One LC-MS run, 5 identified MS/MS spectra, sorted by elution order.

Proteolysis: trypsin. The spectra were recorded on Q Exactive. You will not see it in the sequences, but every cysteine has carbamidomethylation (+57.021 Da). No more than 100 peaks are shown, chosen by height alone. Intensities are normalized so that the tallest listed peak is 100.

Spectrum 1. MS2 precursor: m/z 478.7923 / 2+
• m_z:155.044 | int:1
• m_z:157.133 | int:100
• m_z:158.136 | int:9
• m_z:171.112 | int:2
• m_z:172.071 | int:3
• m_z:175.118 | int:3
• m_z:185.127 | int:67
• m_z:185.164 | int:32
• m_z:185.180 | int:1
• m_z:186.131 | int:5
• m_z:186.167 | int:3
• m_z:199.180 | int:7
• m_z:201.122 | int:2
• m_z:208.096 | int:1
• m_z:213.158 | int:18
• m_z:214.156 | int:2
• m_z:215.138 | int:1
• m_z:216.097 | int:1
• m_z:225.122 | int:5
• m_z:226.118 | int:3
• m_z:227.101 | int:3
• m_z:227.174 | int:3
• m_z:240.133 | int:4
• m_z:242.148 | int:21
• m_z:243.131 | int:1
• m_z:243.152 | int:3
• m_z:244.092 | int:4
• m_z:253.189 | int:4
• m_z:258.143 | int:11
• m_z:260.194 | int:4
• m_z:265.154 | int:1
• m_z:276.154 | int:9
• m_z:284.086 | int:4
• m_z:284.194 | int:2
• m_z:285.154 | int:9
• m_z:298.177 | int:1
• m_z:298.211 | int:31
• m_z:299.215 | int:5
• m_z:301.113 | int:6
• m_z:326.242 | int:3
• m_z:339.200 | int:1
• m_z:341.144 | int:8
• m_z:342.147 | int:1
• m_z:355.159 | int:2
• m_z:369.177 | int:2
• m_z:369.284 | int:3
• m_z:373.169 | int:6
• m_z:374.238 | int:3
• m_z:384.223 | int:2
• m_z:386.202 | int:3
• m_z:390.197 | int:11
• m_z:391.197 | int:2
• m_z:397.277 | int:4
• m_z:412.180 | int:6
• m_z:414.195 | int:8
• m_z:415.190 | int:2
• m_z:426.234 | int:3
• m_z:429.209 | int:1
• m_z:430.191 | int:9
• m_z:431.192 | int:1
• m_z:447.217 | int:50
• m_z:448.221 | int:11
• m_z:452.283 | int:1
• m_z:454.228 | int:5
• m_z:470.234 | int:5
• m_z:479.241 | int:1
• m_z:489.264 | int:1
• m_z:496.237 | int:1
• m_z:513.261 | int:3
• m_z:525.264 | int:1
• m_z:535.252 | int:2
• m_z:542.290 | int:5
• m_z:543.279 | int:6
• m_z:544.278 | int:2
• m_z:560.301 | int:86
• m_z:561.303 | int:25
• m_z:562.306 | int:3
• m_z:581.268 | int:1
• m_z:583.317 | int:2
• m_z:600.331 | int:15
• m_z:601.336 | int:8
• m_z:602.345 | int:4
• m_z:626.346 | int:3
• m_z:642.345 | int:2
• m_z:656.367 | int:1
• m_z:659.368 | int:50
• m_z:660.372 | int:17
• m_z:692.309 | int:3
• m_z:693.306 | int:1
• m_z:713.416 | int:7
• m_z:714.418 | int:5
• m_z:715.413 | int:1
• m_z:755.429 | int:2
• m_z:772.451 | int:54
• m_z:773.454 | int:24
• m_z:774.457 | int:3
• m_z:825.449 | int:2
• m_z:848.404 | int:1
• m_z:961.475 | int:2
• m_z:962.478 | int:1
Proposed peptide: AILVIGNEK
Posterior probability: 0.98
Share of listed intensity explained: 80%
Peaks accounted for:
mz,ion
157.133,a2
158.136,a2 isotope
171.112,int. IG
172.071,int. GN
185.127,b2
185.164,int. LV-CO
186.131,b2 isotope
186.167,int. LV-CO isotope
199.180,int. IL-CO
213.158,int. LV
216.097,int. NE-CO
227.174,int. IL
244.092,int. NE
258.143,y2-H2O
276.154,y2
285.154,int. IGN
298.211,b3
299.215,b3 isotope
301.113,int. GNE
326.242,int. ILV
369.284,a4
373.169,y3-NH3
384.223,int. VIGN
390.197,y3
391.197,y3 isotope
397.277,b4
414.195,int. IGNE
429.209,y4-H2O
430.191,y4-NH3
431.192,y4-NH3 isotope
447.217,y4
448.221,y4 isotope
542.290,y5-H2O
543.279,y5-NH3
544.278,y5-NH3 isotope
560.301,y5
561.303,y5 isotope
562.306,y5 2nd isotope
642.345,y6-NH3
659.368,y6
660.372,y6 isotope
755.429,y7-NH3
772.451,y7
773.454,y7 isotope
774.457,y7 2nd isotope

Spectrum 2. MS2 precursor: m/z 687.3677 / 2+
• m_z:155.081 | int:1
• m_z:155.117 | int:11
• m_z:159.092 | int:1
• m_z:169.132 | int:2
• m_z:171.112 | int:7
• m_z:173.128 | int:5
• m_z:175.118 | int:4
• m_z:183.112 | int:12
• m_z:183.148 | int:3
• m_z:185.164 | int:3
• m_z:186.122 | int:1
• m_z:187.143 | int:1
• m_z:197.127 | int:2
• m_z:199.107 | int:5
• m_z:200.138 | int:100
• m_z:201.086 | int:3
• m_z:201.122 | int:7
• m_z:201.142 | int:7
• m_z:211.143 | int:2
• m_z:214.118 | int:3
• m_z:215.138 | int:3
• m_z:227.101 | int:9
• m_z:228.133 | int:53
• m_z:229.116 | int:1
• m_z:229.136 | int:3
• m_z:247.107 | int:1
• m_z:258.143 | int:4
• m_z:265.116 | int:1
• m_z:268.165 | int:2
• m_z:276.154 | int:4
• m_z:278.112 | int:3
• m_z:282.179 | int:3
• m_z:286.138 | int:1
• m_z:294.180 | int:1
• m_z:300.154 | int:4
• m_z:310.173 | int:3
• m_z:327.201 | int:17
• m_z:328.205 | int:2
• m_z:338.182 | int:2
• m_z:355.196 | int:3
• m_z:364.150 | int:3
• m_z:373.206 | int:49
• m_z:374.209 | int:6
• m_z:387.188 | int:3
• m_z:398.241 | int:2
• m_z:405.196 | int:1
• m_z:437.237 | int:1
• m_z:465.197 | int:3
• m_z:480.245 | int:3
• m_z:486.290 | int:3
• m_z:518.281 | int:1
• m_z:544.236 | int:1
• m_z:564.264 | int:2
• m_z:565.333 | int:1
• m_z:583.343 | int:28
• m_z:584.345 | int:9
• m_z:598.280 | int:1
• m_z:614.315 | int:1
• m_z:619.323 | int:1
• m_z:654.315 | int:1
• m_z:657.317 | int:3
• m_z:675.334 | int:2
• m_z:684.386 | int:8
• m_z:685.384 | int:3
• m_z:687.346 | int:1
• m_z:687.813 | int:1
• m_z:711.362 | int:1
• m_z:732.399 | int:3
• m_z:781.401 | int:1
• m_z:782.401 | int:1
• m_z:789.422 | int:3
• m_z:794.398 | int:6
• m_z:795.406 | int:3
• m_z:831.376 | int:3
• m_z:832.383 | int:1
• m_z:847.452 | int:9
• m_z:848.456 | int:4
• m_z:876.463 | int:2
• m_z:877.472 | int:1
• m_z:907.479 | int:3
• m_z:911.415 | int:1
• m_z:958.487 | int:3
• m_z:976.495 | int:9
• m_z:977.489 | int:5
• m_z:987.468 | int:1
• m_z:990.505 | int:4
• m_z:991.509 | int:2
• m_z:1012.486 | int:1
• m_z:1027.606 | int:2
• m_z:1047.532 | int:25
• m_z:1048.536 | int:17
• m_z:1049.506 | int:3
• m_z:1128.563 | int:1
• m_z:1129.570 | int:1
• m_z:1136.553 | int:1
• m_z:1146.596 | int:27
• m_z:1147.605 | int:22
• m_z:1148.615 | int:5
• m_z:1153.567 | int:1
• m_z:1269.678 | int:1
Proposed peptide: NIVAEYTPLPEK
Posterior probability: 0.99
Share of listed intensity explained: 76%
Peaks accounted for:
mz,ion
171.112,int. VA
183.148,int. PL-CO
199.107,int. TP
200.138,a2
201.086,int. AE
201.142,a2 isotope
211.143,int. PL
227.101,int. PE
228.133,b2
229.136,b2 isotope
247.107,int. YT-H2O
258.143,y2-H2O
265.116,int. YT
276.154,y2
300.154,int. VAE
310.173,b3-NH3
327.201,b3
328.205,b3 isotope
355.196,y3-H2O
364.150,int. AEY
373.206,y3
374.209,y3 isotope
398.241,b4
437.237,int. PLPE
465.197,int. AEYT
486.290,y4
565.333,y5-H2O
583.343,y5
584.345,y5 isotope
684.386,y6
685.384,y6 isotope
847.452,y7
848.456,y7 isotope
958.487,y8-H2O
976.495,y8
1047.532,y9
1048.536,y9 isotope
1146.596,y10
1147.605,y10 isotope
1148.615,y10 2nd isotope

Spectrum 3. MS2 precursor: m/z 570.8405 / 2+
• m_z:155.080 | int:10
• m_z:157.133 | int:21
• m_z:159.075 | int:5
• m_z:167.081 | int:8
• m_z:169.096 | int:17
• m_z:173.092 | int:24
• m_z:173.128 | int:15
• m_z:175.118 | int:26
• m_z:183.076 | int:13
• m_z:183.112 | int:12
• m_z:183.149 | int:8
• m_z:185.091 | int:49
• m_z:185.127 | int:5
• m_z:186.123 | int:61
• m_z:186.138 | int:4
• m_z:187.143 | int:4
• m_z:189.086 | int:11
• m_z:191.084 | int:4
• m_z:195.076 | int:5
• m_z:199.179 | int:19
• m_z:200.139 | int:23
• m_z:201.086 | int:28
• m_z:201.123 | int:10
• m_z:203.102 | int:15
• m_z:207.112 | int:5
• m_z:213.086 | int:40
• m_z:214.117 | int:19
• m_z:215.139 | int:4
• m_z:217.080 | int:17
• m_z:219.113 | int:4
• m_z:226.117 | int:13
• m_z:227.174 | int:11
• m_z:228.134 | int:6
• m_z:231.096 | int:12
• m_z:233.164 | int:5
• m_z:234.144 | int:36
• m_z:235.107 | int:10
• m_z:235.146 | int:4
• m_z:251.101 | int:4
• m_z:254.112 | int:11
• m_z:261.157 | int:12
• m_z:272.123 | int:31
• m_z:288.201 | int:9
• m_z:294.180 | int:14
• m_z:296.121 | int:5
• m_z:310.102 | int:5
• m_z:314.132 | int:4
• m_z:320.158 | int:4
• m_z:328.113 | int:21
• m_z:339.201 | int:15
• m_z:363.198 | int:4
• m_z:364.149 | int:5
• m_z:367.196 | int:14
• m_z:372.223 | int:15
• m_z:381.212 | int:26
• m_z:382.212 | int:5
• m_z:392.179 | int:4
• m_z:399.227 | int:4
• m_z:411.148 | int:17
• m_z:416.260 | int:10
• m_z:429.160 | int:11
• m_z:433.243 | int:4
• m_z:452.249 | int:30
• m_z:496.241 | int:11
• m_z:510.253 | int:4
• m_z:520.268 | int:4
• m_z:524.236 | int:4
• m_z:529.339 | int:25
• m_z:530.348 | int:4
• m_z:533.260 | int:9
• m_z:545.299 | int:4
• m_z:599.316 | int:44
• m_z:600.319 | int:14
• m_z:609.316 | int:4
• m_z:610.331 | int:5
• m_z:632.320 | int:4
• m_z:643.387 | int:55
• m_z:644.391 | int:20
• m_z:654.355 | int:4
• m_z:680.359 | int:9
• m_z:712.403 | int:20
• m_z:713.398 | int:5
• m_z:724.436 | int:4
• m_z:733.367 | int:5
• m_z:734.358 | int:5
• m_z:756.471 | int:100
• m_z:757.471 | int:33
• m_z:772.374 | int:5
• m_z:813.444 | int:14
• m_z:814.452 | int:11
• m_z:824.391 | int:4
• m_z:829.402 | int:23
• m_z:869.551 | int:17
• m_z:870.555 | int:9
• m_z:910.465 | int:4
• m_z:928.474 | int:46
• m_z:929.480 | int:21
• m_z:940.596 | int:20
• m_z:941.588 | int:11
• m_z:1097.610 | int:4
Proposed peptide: EAAILNLQLR
Posterior probability: 0.99
Share of listed intensity explained: 31%
Peaks accounted for:
mz,ion
173.092,a2
175.118,y1
183.076,b2-H2O
201.086,b2
254.112,b3-H2O
272.123,b3
288.201,y2
367.196,b4-H2O
416.260,y3
529.339,y4
643.387,y5
644.391,y5 isotope
756.471,y6
757.471,y6 isotope
869.551,y7
870.555,y7 isotope
940.596,y8

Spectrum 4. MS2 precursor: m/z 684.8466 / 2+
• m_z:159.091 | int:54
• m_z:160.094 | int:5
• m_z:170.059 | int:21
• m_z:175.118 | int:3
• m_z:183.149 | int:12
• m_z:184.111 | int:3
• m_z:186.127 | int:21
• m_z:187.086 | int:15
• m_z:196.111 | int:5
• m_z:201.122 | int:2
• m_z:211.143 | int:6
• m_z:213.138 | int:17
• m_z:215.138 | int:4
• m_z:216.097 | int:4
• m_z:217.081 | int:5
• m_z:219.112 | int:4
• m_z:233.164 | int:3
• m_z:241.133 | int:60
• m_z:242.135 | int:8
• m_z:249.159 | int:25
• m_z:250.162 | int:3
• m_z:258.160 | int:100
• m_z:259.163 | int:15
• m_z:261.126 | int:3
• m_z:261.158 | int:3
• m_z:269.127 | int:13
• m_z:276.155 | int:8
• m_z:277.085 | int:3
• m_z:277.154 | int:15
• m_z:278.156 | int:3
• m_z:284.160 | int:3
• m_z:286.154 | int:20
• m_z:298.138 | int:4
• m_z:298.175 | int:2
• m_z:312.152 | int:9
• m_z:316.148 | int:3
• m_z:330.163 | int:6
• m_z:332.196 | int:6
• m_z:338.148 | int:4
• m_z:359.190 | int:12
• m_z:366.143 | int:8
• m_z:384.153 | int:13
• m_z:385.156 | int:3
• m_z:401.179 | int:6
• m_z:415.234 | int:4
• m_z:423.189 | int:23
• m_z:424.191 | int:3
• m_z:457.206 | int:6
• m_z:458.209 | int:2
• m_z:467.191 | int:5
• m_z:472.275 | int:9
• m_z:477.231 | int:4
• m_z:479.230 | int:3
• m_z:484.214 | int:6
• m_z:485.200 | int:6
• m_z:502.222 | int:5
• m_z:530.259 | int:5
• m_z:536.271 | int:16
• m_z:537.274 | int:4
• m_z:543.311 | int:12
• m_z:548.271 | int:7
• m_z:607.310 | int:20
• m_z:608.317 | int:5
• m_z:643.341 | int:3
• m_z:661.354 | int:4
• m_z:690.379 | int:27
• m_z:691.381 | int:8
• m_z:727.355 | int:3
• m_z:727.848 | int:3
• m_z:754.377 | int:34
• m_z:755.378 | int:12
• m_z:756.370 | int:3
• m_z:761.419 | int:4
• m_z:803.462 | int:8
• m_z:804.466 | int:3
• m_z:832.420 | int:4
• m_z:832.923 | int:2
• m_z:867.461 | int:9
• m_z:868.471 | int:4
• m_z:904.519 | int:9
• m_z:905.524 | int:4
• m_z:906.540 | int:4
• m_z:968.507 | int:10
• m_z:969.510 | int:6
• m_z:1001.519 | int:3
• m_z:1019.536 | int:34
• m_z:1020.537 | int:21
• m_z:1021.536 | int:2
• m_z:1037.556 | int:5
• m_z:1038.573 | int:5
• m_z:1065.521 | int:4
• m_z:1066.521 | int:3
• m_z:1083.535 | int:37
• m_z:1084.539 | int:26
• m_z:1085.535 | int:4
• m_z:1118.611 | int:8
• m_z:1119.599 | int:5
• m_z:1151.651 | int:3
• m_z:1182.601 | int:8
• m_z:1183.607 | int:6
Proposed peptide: WVDTIFSLMEK
Posterior probability: 0.99
Share of listed intensity explained: 42%
Peaks accounted for:
mz,ion
159.091,imm(W)
160.094,imm(W) isotope
258.160,a2
259.163,a2 isotope
276.155,y2
286.154,b2
298.138,int. VDT-H2O
312.152,int. DTI-H2O
316.148,int. VDT
330.163,int. DTI
401.179,b3
477.231,int. DTIF
479.230,int. FSLM
484.214,b4-H2O
502.222,b4
607.310,y5
608.317,y5 isotope
754.377,y6
755.378,y6 isotope
867.461,y7
868.471,y7 isotope
968.507,y8
969.510,y8 isotope
1065.521,y9-H2O
1066.521,y9-H2O isotope
1083.535,y9
1084.539,y9 isotope
1085.535,y9 2nd isotope
1182.601,y10
1183.607,y10 isotope

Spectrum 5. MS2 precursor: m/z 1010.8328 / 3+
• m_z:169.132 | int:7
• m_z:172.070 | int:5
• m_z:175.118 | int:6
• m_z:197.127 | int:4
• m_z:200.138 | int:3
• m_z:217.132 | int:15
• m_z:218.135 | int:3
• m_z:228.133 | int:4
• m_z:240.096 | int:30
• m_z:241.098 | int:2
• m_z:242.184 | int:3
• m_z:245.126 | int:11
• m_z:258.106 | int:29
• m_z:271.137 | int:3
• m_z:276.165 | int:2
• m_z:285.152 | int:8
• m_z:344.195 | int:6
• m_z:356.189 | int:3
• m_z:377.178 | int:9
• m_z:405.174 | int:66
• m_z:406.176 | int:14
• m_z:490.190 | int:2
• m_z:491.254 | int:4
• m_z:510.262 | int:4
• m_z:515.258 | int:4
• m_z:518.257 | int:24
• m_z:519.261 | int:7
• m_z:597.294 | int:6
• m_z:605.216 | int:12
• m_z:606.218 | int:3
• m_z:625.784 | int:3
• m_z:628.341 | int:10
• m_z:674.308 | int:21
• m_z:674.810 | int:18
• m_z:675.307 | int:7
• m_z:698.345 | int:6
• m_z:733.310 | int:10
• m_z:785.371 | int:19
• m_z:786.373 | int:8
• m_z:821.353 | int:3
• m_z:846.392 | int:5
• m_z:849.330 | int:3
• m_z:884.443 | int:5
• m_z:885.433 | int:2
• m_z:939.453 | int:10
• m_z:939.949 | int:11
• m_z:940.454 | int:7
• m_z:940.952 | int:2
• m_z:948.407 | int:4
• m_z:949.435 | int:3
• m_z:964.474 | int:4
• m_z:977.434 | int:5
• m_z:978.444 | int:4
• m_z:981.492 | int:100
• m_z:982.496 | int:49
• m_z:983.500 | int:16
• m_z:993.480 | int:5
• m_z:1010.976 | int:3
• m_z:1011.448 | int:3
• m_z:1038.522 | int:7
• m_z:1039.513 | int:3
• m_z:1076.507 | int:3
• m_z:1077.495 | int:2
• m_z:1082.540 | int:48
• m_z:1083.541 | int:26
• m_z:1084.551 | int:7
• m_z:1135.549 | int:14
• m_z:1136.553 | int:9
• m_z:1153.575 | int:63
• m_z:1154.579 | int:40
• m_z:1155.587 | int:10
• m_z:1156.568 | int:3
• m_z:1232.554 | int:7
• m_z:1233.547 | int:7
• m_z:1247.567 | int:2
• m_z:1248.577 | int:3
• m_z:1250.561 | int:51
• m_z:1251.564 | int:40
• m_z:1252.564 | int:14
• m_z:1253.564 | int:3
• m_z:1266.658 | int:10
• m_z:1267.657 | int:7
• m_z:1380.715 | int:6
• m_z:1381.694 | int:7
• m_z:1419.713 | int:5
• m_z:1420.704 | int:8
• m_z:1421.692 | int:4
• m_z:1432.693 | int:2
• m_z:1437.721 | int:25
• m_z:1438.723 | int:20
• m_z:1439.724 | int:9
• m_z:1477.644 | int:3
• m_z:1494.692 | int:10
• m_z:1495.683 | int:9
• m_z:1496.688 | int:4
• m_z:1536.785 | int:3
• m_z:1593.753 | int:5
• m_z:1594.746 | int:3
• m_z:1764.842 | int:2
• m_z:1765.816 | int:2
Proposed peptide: [Acetyl]-SQFIKPYNDDPFVGNLATPVSTSSFTR
Posterior probability: 0.99
Share of listed intensity explained: 90%
Peaks accounted for:
mz,ion
169.132,int. PV-CO
172.070,int. GN
175.118,y1
197.127,int. PV
200.138,int. NL-CO
217.132,int. PF-CO
218.135,int. PF-CO isotope
228.133,int. NL
240.096,b2-H2O
241.098,b2-H2O isotope
242.184,int. IK
245.126,int. PF
258.106,b2
271.137,int. VGN
276.165,y2
285.152,int. GNL
344.195,int. PFV
356.189,int. GNLA
377.178,a3
405.174,b3
406.176,b3 isotope
490.190,int. PYND
491.254,y9++
510.262,y4
515.258,int. PFVGN
518.257,b4
519.261,b4 isotope
597.294,y5
605.216,int. PYNDD
606.218,int. PYNDD isotope
625.784,b10++
628.341,b5-H2O
674.308,b11++
674.810,b11++ isotope
675.307,b11++ 2nd isotope
698.345,y6
785.371,y7
786.373,y7 isotope
884.443,y8
939.453,b16++
939.949,b16++ isotope
940.454,b16++ 2nd isotope
940.952,b16++ 3rd isotope
964.474,y9-NH3
981.492,y9
982.496,y9 isotope
983.500,y9 2nd isotope
1082.540,y10
1083.541,y10 isotope
1084.551,y10 2nd isotope
1153.575,y11
1154.579,y11 isotope
1155.587,y11 2nd isotope
1232.554,b10-H2O
1233.547,b10-H2O isotope
1250.561,b10
1251.564,b10 isotope
1252.564,b10 2nd isotope
1253.564,b10 3rd isotope
1266.658,y12
1267.657,y12 isotope
1419.713,y14-H2O
1420.704,y14-NH3
1437.721,y14
1438.723,y14 isotope
1439.724,y14 2nd isotope
1477.644,b12-NH3
1494.692,b12
1495.683,b12 isotope
1496.688,b12 2nd isotope
1536.785,y15
1593.753,b13
1594.746,b13 isotope